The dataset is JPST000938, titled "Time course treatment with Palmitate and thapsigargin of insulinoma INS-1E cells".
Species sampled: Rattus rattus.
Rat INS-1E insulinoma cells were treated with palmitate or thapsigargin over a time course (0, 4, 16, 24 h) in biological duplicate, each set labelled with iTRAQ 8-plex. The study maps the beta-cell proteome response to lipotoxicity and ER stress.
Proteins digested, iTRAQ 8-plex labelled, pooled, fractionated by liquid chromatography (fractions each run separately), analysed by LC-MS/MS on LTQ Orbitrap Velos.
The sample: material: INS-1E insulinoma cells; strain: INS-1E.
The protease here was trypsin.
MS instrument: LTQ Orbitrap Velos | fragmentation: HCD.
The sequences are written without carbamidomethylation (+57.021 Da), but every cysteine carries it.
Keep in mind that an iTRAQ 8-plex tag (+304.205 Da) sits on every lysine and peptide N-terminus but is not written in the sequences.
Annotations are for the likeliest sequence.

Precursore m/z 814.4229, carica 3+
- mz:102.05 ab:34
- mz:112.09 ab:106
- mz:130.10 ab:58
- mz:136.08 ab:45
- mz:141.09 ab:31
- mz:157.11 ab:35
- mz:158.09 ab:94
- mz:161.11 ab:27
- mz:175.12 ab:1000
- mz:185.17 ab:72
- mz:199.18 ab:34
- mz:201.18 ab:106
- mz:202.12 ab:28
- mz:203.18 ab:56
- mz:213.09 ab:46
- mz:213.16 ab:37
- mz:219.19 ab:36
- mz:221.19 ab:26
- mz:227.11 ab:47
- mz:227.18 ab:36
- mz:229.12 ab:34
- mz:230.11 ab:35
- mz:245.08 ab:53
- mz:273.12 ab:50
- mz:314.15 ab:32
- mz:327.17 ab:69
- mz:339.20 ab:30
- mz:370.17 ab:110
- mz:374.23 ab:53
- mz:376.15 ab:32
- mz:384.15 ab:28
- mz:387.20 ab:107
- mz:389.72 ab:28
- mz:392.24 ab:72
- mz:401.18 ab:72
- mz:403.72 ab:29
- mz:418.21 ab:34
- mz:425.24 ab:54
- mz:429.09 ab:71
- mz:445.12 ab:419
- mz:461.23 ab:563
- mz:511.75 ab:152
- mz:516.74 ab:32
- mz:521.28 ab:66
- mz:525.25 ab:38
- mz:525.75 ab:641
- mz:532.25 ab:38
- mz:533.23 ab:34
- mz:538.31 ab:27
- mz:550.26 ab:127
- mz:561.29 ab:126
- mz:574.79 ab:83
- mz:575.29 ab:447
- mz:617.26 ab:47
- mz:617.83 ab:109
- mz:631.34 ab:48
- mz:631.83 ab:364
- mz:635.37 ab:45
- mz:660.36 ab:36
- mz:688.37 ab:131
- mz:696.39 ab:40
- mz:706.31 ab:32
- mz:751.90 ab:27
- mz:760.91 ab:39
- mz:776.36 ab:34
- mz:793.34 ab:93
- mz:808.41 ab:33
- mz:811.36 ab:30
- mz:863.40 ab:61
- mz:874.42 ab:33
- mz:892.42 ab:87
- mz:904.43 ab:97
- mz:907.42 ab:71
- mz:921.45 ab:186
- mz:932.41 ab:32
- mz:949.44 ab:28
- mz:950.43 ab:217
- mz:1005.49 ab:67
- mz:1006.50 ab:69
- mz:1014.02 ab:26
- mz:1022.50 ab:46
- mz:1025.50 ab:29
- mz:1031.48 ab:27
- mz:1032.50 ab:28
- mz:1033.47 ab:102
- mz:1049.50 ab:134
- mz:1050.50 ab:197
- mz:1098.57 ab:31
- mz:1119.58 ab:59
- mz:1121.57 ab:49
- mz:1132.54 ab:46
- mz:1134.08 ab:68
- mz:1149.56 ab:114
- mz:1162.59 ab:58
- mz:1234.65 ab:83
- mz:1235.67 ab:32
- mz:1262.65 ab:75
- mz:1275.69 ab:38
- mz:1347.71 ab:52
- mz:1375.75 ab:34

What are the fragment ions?
175.12: y1
387.20: y3
550.26: y4
696.39: y12^2+
760.91: y13^2+
1025.50: y17^2+
392.24: b1
521.28: b2
339.20: b3^2+
403.72: b4^2+
921.45: b5
461.23: b5^2+
1050.50: b6
525.75: b6^2+
1149.56: b7
575.29: b7^2+
1262.65: b8
631.83: b8^2+
1375.75: b9
688.37: b9^2+
1134.08: b17^2+
157.11: y1-H2O
158.09: y1-NH3
273.12: y2-NH3
370.17: y3-NH3
532.25: y4-H2O
533.23: y4-NH3
776.36: y6-NH3
863.40: y7-NH3
949.44: y8-H2O
950.43: y8-NH3
1049.50: y9-NH3
525.25: y9-NH3^2+
1162.59: y10-NH3
751.90: y13-H2O^2+
874.42: y15-NH3^2+
660.36: b3-NH3
904.43: b5-NH3
1032.50: b6-H2O
1033.47: b6-NH3
516.74: b6-H2O^2+
1132.54: b7-NH3
1022.50: a6
1121.57: a7
1234.65: a8
808.41: precursor-H2O^3+
185.17: internal-VL-CO
199.18: internal-LL-CO
213.09: internal-PD
213.16: internal-VL
227.18: internal-LL
229.12: internal-EV
245.08: internal-ED
376.15: internal-YPD
401.18: internal-RED
418.21: internal-SSSR
102.05: imm. E
112.09: imm. R-NH3
136.08: imm. Y
1235.67: a8 iso1

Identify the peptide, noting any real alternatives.
SEREDEVLLVSSSRYPDR
Probability: 99%
Lower-ranked matches: n/a

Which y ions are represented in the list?
y1, y3, y4, y12, y13 and y17.

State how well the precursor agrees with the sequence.
The mass error is -1.3 ppm, as the calculated m/z is 814.4240.

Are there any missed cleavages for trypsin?
Cleavage did not occur after R3 and R14; the total is 2.